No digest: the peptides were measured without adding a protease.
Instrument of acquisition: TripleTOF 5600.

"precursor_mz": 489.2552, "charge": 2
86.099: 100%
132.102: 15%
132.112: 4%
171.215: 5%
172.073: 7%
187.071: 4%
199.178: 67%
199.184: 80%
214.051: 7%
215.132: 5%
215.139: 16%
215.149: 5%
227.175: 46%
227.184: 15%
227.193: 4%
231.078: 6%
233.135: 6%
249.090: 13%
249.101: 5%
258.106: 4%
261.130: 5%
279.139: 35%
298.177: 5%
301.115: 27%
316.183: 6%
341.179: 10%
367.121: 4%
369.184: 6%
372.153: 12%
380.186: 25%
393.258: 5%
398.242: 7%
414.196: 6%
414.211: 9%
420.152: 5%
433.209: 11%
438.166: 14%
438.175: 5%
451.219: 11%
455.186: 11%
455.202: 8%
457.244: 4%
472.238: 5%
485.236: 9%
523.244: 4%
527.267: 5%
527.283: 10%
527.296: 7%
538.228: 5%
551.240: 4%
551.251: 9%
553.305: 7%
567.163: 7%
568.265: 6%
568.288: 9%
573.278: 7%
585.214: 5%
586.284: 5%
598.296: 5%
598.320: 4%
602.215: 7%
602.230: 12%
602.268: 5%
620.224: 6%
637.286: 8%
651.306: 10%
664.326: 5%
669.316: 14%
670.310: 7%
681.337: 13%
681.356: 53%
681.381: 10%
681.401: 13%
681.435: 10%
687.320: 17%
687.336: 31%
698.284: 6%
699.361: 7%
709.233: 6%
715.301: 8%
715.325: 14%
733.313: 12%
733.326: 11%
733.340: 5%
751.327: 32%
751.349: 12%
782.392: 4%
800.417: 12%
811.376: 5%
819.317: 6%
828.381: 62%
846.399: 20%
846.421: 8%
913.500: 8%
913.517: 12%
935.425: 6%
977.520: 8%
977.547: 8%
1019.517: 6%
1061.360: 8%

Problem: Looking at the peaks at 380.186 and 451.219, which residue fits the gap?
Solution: Here the gap is 71.033, a match for alanine (A) with its residue mass of 71.037.

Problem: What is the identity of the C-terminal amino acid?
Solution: Leucine or isoleucine, i.e. L/I.

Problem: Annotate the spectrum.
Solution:
  86.099 immonium L/I
  199.178 a2
  828.381 b8-H2O
  681.356 b7-H2O
  227.175 b2
  279.139 y2
  751.327 y7
  687.336 y7-CH4SO
  301.115 int. NGE
  380.186 y3
  846.399 b8
  215.139 y2-CH4SO
  132.102 y1
  249.090 int. TM(ox)
  372.153 int. NGEA
  733.313 y7-H2O
  800.417 y8-CH4SO
  451.219 y4
  433.209 y4-H2O
  527.283 b5
  637.286 y6
  172.073 int. NG
  699.361 b7
  398.242 b4
  231.078 int. TM(ox)-H2O
  414.196 int. INGE
  598.320 b6
  187.071 int. GE
  258.106 int. GEA

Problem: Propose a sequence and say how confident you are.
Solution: IINGEATM(ox)L (99%)